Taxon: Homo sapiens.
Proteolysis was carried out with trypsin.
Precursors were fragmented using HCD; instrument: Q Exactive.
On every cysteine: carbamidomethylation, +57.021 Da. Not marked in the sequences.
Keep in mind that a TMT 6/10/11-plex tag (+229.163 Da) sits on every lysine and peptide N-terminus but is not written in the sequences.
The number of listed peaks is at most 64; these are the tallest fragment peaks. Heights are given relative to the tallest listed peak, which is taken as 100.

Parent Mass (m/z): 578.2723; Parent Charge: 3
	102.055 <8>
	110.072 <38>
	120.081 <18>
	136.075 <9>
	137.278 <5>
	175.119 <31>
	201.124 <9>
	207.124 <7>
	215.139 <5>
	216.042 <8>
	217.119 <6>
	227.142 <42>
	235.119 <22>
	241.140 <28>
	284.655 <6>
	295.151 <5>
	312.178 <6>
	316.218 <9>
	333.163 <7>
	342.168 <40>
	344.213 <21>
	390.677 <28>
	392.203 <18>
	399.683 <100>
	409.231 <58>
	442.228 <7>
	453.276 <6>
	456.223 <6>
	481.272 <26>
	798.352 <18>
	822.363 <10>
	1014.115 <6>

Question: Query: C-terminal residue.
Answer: It is arginine (R).

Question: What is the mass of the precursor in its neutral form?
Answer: From (m/z − 1.00728) × 3 we get 1731.795 Da.

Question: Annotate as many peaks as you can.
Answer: 399.683 [b6^2]; 409.231 [y3]; 342.168 [b5^2]; 110.072 [Imm-H]; 175.119 [y1]; 241.140 [b3^2]; 390.677 [b6-H2O^2]; 481.272 [b3]; 235.119 [int. PH]; 344.213 [b2]; 798.352 [b6]; 392.203 [y3-NH3]; 822.363 [y6]; 316.218 [a2]; 136.075 [Imm-Y]; 216.042 [Imm-Y(ph)]; 333.163 [b5-H2O^2]; 207.124 [int. PH-CO]; 456.223 [b7^2]; 284.655 [b4^2]; 453.276 [a3]; 312.178 [y2]; 295.151 [y2-NH3]

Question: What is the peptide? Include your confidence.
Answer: GGHSDDLY(+79.97)AVPHR [99%]